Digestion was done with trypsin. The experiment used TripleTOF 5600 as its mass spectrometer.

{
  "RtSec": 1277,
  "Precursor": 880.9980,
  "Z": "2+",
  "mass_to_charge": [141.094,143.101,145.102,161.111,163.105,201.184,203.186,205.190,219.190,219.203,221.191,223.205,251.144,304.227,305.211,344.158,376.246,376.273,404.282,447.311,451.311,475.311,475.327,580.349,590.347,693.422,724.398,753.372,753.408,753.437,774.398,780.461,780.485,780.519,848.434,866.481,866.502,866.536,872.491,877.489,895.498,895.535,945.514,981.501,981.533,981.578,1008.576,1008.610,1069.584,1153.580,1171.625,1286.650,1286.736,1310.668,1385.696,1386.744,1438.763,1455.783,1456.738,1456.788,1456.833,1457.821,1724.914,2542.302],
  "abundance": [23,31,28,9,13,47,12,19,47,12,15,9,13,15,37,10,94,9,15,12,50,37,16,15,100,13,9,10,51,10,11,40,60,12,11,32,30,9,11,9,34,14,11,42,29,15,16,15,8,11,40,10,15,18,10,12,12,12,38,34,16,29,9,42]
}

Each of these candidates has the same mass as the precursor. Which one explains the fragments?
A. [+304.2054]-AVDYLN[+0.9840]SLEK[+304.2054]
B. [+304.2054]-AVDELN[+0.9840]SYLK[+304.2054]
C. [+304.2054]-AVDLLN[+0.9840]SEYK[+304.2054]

Option A: [+304.2054]-AVDYLN[+0.9840]SLEK[+304.2054]. Per candidate, the matched b and y ions number 12 for A, 5 for B and 5 for C.

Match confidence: very strong
Peak annotations:
590.35: b_3
376.25: b_1
780.49: y_4
753.41: b_4
451.31: y_1
1171.63: y_7
475.31: b_2
305.21: cleaved tag
895.50: y_5
866.50: b_5
981.53: b_6
1310.67: b_9
1008.58: y_6
580.35: y_2
447.31: a_2
872.49: prec-NH3²⁺
1286.65: y_8
877.49: y_5-H2O